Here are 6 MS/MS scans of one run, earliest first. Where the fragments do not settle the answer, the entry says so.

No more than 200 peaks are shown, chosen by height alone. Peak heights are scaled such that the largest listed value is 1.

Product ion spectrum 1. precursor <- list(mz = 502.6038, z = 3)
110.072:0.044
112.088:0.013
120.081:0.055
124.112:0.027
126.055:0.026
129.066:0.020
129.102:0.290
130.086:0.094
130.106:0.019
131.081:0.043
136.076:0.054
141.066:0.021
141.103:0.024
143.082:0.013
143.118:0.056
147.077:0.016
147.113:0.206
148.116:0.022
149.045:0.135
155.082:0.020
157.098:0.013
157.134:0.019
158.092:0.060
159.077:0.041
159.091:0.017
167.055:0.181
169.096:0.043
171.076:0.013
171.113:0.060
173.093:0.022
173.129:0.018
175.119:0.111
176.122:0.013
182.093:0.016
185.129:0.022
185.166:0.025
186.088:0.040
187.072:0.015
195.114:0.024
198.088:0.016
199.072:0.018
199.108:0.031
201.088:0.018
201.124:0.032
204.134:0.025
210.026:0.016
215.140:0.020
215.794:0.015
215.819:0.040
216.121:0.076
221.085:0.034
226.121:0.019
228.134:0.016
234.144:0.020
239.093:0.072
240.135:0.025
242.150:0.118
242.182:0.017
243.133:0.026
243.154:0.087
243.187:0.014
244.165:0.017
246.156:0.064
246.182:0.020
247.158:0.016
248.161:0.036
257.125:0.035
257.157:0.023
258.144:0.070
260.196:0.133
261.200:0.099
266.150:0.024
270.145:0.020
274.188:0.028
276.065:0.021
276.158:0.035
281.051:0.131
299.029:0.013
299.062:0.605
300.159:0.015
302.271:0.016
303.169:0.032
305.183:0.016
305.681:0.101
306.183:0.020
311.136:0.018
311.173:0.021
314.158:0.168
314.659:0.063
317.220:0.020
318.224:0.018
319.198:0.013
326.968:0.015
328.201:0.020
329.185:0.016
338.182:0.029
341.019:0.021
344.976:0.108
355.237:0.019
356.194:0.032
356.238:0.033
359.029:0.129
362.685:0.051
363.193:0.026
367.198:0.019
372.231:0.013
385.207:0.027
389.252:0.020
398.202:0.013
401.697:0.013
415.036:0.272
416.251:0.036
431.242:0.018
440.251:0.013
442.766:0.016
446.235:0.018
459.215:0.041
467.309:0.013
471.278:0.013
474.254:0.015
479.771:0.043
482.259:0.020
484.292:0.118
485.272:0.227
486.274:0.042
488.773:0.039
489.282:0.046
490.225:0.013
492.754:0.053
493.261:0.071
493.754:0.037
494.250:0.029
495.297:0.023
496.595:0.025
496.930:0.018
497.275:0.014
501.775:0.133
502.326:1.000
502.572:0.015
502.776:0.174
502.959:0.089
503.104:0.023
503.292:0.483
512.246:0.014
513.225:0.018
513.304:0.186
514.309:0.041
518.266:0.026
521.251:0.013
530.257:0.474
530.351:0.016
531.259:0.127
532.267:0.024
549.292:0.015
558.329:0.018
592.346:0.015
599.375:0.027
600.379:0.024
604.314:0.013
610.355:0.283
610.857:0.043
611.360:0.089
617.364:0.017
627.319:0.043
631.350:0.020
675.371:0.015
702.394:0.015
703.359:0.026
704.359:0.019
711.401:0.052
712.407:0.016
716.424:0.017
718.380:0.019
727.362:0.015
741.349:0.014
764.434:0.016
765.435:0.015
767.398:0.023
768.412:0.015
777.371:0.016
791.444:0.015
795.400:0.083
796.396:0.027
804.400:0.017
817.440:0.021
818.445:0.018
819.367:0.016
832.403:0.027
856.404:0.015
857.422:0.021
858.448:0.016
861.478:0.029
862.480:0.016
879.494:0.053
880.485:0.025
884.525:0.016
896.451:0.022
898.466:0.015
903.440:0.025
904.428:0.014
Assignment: unknown

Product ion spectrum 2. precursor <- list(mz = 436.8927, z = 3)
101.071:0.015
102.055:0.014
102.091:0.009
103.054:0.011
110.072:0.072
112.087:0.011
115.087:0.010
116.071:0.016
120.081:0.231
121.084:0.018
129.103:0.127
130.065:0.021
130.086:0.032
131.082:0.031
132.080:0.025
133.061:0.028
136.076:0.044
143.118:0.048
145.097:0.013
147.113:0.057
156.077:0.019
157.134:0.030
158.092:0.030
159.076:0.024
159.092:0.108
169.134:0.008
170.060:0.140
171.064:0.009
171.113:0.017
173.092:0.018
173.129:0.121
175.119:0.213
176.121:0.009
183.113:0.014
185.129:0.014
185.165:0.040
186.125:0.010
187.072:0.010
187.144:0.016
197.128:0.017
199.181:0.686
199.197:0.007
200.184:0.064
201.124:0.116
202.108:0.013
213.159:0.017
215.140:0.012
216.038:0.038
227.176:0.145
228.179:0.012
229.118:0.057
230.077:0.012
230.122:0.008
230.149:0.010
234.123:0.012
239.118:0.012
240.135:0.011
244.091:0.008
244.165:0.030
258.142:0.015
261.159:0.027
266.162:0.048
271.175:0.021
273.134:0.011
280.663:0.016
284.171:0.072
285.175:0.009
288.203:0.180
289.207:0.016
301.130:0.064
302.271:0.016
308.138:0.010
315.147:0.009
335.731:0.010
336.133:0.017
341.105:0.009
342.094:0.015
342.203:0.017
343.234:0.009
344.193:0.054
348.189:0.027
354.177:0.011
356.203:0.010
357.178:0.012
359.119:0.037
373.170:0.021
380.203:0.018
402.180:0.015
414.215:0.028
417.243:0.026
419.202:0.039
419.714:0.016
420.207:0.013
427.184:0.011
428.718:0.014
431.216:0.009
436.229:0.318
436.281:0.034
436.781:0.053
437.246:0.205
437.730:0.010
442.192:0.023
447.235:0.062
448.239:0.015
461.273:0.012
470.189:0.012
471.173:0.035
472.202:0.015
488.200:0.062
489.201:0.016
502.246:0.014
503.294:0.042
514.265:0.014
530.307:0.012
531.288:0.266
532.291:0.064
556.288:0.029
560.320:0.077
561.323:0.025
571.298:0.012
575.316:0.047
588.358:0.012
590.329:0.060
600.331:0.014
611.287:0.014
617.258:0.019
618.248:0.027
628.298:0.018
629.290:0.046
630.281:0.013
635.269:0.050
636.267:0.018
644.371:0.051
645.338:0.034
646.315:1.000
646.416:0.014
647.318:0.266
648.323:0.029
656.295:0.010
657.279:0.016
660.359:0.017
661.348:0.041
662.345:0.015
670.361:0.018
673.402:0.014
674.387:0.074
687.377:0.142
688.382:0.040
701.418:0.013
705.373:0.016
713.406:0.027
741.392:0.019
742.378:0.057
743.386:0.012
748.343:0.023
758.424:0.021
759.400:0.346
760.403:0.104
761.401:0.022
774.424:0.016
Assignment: KEDDFLLYHK picked at isotope +1 (confidence 90%)
Molecular formula: C61H90N14O18
Matched intensity: 15%
From protein: Thioredoxin domain-containing protein (Esi_0010_0091, D8LC01)
Protein's organism: Ectocarpus siliculosus
Order not fixed by the main ion series: K1-E2
Assignments: 147.113: y1; 284.171: y2; 447.235: y3; 560.320: y4; 280.663: y4^2; 673.402: y5; 258.142: b2; 373.170: b3; 488.200: b4; 635.269: b5; 748.343: b6; 431.216: b7^2; 129.103: y1-H2O; 130.086: y1-NH3; 266.162: y2-H2O; 240.135: b2-H2O; 470.189: b4-H2O; 471.173: b4-NH3; 617.258: b5-H2O; 230.149: a2; 102.055: immonium E; 110.072: immonium H; 120.081: immonium F; 136.076: immonium Y; 121.084: immonium F isotope; 285.175: y2 isotope; 448.239: y3 isotope; 489.201: b4 isotope; 561.323: y4 isotope; 636.267: b5 isotope

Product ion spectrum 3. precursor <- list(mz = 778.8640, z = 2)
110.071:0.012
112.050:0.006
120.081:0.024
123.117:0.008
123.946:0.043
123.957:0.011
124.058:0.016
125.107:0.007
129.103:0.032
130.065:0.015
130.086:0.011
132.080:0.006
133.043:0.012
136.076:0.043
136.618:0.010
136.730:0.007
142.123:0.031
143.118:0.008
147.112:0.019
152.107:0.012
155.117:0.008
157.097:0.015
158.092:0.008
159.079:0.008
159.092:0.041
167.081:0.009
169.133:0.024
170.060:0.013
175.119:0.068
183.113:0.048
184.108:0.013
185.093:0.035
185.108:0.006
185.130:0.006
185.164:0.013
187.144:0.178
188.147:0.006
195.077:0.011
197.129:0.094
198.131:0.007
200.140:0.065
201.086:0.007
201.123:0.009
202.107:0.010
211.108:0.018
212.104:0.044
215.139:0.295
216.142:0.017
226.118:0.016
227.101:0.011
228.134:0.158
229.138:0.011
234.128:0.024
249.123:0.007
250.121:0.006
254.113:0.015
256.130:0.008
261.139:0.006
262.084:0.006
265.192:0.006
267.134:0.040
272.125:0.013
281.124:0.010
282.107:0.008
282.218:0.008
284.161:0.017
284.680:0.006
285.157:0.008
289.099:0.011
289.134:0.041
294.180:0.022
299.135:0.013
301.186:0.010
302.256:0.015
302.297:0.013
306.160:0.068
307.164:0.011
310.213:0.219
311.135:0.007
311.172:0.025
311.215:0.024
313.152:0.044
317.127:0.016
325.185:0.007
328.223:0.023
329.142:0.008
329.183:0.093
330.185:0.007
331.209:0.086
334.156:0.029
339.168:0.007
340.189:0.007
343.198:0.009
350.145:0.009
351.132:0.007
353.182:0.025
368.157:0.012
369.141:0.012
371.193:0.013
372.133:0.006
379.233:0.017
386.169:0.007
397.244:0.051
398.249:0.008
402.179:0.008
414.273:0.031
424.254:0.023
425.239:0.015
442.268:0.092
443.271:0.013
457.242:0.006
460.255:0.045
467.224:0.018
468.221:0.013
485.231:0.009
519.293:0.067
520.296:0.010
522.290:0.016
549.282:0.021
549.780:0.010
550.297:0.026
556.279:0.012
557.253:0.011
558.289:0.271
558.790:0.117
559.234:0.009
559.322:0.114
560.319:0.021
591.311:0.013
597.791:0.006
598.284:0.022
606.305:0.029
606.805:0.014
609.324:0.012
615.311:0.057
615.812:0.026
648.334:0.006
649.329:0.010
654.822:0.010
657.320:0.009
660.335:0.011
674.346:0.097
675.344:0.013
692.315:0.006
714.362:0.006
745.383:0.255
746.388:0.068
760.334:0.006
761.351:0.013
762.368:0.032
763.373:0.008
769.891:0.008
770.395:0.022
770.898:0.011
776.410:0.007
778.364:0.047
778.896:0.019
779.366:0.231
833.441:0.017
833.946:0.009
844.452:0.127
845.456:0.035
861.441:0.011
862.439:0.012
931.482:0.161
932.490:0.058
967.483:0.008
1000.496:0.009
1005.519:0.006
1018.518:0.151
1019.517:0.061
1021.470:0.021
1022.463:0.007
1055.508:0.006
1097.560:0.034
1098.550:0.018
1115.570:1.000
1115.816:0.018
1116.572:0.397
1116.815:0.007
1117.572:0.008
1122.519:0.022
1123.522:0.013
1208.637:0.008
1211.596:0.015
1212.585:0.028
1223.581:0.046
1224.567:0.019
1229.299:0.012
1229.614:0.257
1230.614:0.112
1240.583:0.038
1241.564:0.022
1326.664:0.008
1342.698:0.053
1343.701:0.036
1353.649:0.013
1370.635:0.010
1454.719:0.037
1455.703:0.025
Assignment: WFTTC(+57.02)VN(+0.98)QPQFK (confidence 50%); else WFTTC(+57.02)VNQ(+0.98)PQFK (confidence 35%)
From protein: Eukaryotic elongation factor-1 B gamma (EEF1Bgamma, D7G6C4)
Protein's organism: Ectocarpus siliculosus
Assignments for the first candidate: 147.112: y1; 294.180: y2; 519.293: y4; 762.368: y6; 861.441: y7; 1021.470: y8; 1122.519: y9; 1223.581: y10; 1370.635: y11; 334.156: b2; 129.103: y1-H2O; 130.086: y1-NH3; 306.160: a2; 120.081: immonium F; 133.043: immonium C(cam); 159.092: immonium W; 307.164: a2 isotope; 520.296: y4 isotope; 763.373: y6 isotope; 1123.522: y9 isotope

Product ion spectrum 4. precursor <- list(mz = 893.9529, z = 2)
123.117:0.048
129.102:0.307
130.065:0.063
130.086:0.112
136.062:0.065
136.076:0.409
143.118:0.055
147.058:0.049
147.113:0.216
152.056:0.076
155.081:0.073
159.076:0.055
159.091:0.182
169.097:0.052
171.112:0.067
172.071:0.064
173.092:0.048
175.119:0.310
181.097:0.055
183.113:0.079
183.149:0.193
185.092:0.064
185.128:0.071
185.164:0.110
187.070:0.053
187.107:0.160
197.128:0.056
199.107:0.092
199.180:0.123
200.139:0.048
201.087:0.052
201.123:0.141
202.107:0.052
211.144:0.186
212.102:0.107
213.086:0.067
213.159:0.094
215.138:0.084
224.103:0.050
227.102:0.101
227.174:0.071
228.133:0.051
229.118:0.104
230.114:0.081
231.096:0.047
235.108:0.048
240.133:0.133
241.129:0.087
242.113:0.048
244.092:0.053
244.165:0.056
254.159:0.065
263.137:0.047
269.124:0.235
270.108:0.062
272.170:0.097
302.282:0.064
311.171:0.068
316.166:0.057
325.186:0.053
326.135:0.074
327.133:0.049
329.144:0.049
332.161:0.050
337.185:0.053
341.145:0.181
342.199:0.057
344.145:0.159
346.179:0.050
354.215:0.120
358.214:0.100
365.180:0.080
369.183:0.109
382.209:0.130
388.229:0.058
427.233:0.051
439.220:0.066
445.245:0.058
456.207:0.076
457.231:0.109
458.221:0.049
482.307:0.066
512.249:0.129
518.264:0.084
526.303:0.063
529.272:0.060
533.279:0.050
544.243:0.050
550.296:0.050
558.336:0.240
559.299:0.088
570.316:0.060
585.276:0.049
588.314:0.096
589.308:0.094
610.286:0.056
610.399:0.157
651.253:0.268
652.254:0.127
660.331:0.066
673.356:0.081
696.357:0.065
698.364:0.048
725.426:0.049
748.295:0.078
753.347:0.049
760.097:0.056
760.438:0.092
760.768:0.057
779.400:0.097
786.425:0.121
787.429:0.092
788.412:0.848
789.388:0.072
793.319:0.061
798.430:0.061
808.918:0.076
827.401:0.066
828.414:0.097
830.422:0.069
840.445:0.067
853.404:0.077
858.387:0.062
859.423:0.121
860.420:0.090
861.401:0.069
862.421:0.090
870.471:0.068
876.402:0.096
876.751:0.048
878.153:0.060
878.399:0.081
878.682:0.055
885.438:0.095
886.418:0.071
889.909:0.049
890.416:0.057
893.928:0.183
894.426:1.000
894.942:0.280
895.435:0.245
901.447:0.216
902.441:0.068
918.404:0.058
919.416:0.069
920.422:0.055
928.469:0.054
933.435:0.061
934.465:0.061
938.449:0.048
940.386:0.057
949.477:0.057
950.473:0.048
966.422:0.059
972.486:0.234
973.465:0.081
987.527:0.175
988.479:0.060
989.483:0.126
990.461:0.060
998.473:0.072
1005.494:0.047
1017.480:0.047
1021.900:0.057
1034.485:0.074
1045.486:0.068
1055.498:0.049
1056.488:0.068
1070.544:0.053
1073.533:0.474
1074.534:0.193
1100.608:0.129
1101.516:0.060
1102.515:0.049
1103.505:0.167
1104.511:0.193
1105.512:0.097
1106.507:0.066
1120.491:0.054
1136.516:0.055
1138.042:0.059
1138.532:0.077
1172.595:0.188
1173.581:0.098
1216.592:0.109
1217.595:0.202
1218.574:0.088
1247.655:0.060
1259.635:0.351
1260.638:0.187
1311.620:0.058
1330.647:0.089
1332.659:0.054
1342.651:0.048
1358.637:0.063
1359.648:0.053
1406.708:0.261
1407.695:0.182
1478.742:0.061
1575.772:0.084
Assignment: EVDLLIDEAQAASQQR picked at isotope +1 (confidence 99%)
Molecular formula: C74H124N22O29
Matched intensity: 17%
From protein: Aminopeptidase (Esi_0366_0009, D7FZE5)
Protein's organism: Ectocarpus siliculosus
Order not fixed by the main ion series: E1-V2, S13-Q15
Assignments: 175.119: y1; 518.264: y4; 589.308: y5; 660.331: y6; 788.412: y7; 859.423: y8; 988.479: y9; 1103.505: y10; 1216.592: y11; 779.400: y14^2; 229.118: b2; 344.145: b3; 457.231: b4; 570.316: b5; 798.430: b7; 326.135: b3-H2O; 439.220: b4-H2O; 201.123: a2; 860.420: y8 isotope; 989.483: y9 isotope; 1104.511: y10 isotope; 1105.512: y10 2nd isotope; 1106.507: y10 3rd isotope; 1217.595: y11 isotope

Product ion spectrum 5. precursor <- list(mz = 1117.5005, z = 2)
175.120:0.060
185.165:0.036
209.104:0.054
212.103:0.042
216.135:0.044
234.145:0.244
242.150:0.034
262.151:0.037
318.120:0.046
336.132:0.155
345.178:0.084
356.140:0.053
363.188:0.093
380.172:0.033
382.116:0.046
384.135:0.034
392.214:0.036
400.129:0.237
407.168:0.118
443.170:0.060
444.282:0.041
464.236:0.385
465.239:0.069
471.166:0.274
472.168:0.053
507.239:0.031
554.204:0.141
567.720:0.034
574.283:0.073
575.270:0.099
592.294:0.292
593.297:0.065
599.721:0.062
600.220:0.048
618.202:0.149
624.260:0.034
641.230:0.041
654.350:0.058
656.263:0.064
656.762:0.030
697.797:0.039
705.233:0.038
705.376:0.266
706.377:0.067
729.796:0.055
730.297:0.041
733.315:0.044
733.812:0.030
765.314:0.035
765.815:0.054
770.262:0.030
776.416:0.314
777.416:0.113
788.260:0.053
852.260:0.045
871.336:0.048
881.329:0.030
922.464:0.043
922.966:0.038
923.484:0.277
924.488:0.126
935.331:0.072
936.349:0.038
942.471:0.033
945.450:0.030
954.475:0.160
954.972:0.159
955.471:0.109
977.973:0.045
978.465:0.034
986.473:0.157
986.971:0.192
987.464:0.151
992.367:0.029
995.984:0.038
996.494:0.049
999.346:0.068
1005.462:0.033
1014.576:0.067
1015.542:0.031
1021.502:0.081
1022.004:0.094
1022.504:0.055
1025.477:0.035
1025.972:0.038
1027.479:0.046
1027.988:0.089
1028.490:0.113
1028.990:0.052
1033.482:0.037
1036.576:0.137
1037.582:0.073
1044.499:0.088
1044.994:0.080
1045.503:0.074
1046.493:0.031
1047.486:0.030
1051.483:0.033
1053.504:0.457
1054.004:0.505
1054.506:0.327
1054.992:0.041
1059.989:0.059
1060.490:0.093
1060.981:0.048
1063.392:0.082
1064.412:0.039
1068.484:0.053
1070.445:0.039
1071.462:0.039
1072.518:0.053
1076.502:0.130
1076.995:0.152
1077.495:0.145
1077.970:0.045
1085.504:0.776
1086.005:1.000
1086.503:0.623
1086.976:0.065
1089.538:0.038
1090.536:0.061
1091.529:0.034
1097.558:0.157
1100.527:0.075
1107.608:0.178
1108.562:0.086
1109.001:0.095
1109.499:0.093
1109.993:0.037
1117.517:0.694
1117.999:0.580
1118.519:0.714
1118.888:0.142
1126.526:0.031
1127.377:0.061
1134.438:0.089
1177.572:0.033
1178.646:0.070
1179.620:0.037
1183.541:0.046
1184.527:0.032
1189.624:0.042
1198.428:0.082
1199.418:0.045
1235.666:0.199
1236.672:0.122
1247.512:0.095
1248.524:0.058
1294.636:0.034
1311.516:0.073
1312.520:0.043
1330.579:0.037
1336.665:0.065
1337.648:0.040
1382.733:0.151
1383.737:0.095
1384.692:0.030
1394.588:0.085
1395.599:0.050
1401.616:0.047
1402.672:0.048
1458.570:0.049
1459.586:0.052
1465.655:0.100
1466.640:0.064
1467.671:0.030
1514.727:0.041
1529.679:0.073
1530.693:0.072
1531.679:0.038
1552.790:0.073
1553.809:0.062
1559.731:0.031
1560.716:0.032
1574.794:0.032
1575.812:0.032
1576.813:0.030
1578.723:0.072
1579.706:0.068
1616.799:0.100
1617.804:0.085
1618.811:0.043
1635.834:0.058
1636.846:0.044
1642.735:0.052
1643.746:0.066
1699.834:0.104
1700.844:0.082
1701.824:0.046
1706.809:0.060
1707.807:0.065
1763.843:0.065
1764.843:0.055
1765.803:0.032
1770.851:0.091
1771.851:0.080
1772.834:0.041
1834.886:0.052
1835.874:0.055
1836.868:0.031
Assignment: DM(+15.99)HAMSM(+31.99)FGAALFALQTESK (confidence 65%); else DM(+15.99)HAM(+31.99)SMFGAALFALQTESK (confidence 20%)
From protein: Citrate synthase (Esi_0292_0040, D8LKC6)
Protein's organism: Ectocarpus siliculosus
Assignments for the first candidate: 234.145: y2; 363.188: y3; 464.236: y4; 592.294: y5; 705.376: y6; 776.416: y7; 923.484: y8; 1036.576: y9; 1107.608: y10; 1178.646: y11; 1235.666: y12; 1382.733: y13; 1763.843: y16; 1834.886: y17; 986.473: y18^2; 1059.989: y19^2; 400.129: b3; 471.166: b4; 852.260: b7; 999.346: b8; 1198.428: b11; 599.721: b11^2; 1311.516: b12; 656.263: b12^2; 729.796: b13^2; 765.314: b14^2; 216.135: y2-H2O; 345.178: y3-H2O; 574.283: y5-H2O; 575.270: y5-NH3; 1027.988: y19-CH4SO^2; 1051.483: y19-NH3^2; 336.132: b3-CH4SO; 382.116: b3-H2O; 407.168: b4-CH4SO; 992.367: b9-CH4SO; 1063.392: b10-CH4SO; 1134.438: b11-CH4SO; 1394.588: b13-CH4SO; 443.170: a4; 1085.504: precursor-CH4SO^2; 1109.001: precursor-NH3^2; 209.104: internal-HA; 242.150: internal-LQ; 356.140: internal-M(+15.99)HA; 465.239: y4 isotope; 472.168: b4 isotope; 593.297: y5 isotope; 600.220: b11^2 isotope; 656.762: b12^2 isotope; 706.377: y6 isotope; 730.297: b13^2 isotope; 765.815: b14^2 isotope; 777.416: y7 isotope; 924.488: y8 isotope; 986.971: y18^2 isotope; 1028.490: y19-CH4SO^2 isotope; 1028.990: y19-CH4SO^2 2nd isotope; 1037.582: y9 isotope; 1060.490: y19^2 isotope; 1086.005: precursor-CH4SO^2 isotope; 1086.503: precursor-CH4SO^2 2nd isotope; 1109.499: precursor-NH3^2 isotope; 1109.993: precursor-NH3^2 2nd isotope; 1236.672: y12 isotope; 1312.520: b12 isotope; 1383.737: y13 isotope; 1395.599: b13-CH4SO isotope; 1764.843: y16 isotope

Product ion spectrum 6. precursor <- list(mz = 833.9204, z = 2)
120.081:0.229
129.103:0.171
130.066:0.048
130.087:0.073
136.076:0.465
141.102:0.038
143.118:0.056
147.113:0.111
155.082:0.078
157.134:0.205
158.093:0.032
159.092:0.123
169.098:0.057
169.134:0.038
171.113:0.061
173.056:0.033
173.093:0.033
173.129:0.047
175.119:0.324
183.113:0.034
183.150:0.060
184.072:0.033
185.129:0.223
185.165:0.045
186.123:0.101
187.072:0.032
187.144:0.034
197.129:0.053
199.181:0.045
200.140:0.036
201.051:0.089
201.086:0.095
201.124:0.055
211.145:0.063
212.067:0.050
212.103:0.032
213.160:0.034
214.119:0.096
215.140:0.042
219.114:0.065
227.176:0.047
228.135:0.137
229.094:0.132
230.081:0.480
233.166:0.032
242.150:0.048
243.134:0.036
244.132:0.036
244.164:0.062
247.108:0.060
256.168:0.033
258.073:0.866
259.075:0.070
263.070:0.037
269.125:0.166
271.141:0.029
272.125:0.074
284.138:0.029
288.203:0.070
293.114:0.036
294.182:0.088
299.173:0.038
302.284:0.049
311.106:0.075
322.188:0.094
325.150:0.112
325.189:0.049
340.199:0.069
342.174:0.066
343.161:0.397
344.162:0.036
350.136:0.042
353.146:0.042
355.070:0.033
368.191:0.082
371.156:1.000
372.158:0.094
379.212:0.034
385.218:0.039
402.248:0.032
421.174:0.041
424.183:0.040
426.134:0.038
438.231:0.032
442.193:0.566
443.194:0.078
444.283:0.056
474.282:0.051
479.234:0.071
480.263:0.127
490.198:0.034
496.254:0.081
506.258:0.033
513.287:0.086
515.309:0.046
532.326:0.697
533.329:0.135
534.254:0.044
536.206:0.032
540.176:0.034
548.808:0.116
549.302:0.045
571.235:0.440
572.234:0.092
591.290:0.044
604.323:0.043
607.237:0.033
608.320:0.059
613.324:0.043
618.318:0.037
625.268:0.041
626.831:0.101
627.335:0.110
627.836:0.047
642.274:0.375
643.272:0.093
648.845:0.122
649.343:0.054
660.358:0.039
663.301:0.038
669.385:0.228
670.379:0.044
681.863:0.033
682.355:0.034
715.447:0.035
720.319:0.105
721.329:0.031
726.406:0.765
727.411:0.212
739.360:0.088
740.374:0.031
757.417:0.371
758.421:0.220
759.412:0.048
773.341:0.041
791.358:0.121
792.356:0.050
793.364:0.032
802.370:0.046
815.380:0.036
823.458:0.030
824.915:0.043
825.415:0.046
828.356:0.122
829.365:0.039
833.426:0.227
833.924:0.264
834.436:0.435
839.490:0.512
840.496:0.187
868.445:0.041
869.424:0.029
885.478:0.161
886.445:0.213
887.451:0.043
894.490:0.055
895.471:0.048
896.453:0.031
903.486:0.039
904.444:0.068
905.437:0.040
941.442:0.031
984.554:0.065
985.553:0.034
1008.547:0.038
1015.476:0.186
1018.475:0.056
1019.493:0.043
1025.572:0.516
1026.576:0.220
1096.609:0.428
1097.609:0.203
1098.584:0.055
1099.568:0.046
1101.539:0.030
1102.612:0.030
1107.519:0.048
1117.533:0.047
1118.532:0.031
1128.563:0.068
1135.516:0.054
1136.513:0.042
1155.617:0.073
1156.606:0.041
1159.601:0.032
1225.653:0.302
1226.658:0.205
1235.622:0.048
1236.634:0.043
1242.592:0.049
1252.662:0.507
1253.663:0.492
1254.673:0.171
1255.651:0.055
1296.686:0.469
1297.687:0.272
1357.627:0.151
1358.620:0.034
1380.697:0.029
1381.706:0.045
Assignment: (+27.99)-GDGIAEAWLGHPIFR (confidence 90%)
Molecular formula: C77H111N21O21
Error: -0.1 ppm
Matched intensity: 54%
From protein: Photosystem II CP47 reaction center protein (psbB, D1J718)
Protein's organism: Ectocarpus siliculosus
Order not fixed by the main ion series: G1-D2, P12-I13
Assignments: 175.119: y1; 322.188: y2; 532.326: y4; 669.385: y5; 726.406: y6; 839.490: y7; 1025.572: y8; 513.287: y8^2; 1096.609: y9; 548.808: y9^2; 1225.653: y10; 613.324: y10^2; 1296.686: y11; 648.845: y11^2; 201.051: b2; 258.073: b3; 371.156: b4; 442.193: b5; 571.235: b6; 642.274: b7; 828.356: b8; 941.442: b9; 1135.516: b11; 158.093: y1-NH3; 1008.547: y8-NH3; 604.323: y10-H2O^2; 353.146: b4-H2O; 424.183: b5-H2O; 173.056: a2; 343.161: a4; 1107.519: a11; 824.915: precursor-H2O^2; 833.924: precursor^2; 143.118: internal-GI-CO; 157.134: internal-IA-CO; 171.113: internal-GI; 173.093: internal-AE-CO; 183.150: internal-PI-CO; 185.129: internal-IA; 201.086: internal-AE; 211.145: internal-PI; 242.150: internal-GIA; 272.125: internal-AEA; 120.081: immonium F; 159.092: immonium W; 259.075: b3 isotope; 344.162: a4 isotope; 372.158: b4 isotope; 443.194: b5 isotope; 533.329: y4 isotope; 572.234: b6 isotope; 643.272: b7 isotope; 649.343: y11^2 isotope; 727.411: y6 isotope; 825.415: precursor-H2O^2 isotope; 829.365: b8 isotope; 840.496: y7 isotope; 1026.576: y8 isotope; 1097.609: y9 isotope; 1136.513: b11 isotope; 1226.658: y10 isotope; 1297.687: y11 isotope

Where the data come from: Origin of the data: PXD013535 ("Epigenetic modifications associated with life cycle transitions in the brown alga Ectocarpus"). The analysed material came from Ectocarpus siliculosus. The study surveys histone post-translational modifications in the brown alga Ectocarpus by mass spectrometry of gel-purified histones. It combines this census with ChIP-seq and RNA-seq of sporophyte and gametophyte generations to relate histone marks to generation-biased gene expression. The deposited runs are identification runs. Sample conditions: strain: Ec32; material: histones from isolated nuclei; extract: acid-extracted histones, SDS-PAGE gel band, protease digest. Enzyme used for proteolysis: trypsin. Recorded with HCD fragmentation (instrument: Q Exactive HF-X).